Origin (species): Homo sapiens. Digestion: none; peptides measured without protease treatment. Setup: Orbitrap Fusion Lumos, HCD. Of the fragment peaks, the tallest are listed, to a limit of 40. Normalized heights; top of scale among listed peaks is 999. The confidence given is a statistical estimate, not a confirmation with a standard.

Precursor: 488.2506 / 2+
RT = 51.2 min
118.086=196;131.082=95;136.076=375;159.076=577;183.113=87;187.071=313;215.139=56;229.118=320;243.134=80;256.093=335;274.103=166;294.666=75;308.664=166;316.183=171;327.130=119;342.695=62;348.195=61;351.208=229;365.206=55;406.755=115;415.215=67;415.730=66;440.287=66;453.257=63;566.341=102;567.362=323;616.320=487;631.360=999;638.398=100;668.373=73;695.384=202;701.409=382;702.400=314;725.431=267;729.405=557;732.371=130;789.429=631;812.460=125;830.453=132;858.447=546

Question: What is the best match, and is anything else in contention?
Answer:
1. DASAPRLM(ox)V - almost certain

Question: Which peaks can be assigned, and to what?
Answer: y(1) at 118.086; a(2) at 159.076; b(2) at 187.071; b(3)-H2O at 256.093; b(3) at 274.103; y(5)++ at 316.183; b(4)-H2O at 327.130; y(5)-CH4SO at 567.362; y(5) at 631.360; y(6)-CH4SO at 638.398; y(6) at 702.400; y(7)-CH4SO at 725.431; y(7) at 789.429

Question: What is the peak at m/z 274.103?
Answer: The annotation at m/z 274.103 is b(3), which stands for the first 3 residues (DAS), charge 1+.

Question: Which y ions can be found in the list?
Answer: y1, y5, y6 and y7.